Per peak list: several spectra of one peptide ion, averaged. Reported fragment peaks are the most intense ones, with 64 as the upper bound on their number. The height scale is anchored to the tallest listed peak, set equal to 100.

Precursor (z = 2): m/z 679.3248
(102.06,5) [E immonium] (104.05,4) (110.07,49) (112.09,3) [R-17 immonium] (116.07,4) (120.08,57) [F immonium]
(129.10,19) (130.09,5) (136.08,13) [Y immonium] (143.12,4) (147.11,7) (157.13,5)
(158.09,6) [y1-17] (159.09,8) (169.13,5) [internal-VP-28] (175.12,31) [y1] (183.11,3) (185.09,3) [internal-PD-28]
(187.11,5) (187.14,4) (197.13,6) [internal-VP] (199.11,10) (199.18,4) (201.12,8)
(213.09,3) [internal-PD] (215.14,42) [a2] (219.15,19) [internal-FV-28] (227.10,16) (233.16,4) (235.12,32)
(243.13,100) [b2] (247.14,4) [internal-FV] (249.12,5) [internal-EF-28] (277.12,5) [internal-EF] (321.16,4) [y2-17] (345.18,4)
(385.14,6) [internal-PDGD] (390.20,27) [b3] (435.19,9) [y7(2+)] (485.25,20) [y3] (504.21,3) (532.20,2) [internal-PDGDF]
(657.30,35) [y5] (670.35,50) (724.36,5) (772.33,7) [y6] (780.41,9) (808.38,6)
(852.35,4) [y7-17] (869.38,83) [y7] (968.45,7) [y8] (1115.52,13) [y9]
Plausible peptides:
* LEFVPDGDFYR, 99%
PTMs: none; Intensity explained: 66%; Bonds covered: 7 of 10; Residues the ladder does not order: L1-E2, G7-D8, F9-Y10

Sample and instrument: The analysed material came from Escherichia coli. Fragmentation | HCD.